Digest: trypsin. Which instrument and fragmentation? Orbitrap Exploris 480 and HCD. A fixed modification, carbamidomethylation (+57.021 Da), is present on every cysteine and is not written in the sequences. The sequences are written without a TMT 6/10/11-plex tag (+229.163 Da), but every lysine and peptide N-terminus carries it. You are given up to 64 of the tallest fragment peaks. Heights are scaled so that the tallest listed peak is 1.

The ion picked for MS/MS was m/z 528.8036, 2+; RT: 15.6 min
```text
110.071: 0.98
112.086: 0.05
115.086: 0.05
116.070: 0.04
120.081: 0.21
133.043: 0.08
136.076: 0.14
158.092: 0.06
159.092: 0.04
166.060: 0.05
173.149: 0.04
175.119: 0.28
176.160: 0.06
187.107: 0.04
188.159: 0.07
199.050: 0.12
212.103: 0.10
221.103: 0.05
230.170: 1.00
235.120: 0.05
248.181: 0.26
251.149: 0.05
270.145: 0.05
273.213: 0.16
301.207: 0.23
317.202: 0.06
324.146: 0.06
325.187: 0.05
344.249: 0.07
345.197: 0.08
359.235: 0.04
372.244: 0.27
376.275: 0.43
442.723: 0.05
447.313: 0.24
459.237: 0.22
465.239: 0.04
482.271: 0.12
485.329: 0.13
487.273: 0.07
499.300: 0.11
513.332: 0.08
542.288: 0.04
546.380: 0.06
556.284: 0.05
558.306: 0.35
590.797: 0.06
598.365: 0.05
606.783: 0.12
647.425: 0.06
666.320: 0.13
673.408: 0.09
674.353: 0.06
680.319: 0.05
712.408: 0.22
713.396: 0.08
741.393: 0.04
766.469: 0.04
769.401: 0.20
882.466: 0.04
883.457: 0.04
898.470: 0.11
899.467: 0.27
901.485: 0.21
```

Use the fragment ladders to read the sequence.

Taking the precursor at m/z 528.8036 with its charge of 2+, we get a neutral mass of 1055.593 Da.

y series, read from the C-terminus, beginning at water plus a proton (19.018):
y1 175.119: +156.101 = R
y(n) 499.300: +324.181 = a stretch that the mass alone does not identify
y(n) 598.365: +99.065 = V
y(n) 712.408: +114.043 = N
Gap between the last y ion and the whole peptide (MH+): 344.19 = D with the terminal +229.16

Take a proton (1.007) as the start and read the b series from the N-terminus:
b1 345.197: +344.190 = D with the terminal +229.16
b2 459.237: +114.040 = N
b3 558.306: +99.069 = V
b5 769.401: +211.095 = possibly N + P
Remaining mass between the last b ion and MH+ - H2O: 269.19 = possibly L/I + R

Across the two ladders, b 769.401 to the complement of y 175.119: 113.09 = L/I

Together the steps give DNV[gap 211.095]LR, with each open stretch written as its mass. L = Leu or Ile.

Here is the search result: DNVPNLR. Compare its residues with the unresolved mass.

211.095: PN, 211.096 by calculation
Its calculated mass is 1055.593 Da, and the precursor gives 1055.593.

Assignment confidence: strong
Peak assignments:
230.17	cleaved tag
558.31	b3
175.12	y1
459.24	b2
712.41	y6
769.40	b5
482.27	y4-NH3
499.30	y4
345.20	b1
317.20	a1
158.09	y1-NH3
598.37	y5
112.09	imm. R-NH3